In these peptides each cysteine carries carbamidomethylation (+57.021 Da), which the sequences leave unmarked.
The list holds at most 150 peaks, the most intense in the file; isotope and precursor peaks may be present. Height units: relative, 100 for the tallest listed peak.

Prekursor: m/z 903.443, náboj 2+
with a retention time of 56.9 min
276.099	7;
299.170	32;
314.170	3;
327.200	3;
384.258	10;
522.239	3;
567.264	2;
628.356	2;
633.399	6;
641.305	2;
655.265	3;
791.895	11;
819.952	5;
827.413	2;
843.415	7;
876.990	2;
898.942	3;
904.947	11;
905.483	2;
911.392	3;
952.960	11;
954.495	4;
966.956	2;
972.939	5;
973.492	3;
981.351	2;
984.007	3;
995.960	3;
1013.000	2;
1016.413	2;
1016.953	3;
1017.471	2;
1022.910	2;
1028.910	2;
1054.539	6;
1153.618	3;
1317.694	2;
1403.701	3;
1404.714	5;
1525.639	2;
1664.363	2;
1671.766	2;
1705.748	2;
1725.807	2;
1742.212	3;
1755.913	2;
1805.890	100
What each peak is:
prec 1805.89
y(9) 1054.54
y(12) M+1 1404.71
y(10) 1153.62
y(12) 1403.70
Match: SSEVSYVTNTDISYLK
Assignment confidence: 60%
Close rivals: something else, probability 40%
Measured neutral mass: 1804.871 Da

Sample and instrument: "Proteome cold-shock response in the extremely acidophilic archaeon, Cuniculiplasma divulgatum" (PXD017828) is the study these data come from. The sample derives from Cuniculiplasma divulgatum. Sample details: strain: S5 (JCM 30642T); material: cells; medium: modified DSMZ medium 88. Protein digestion was performed with trypsin.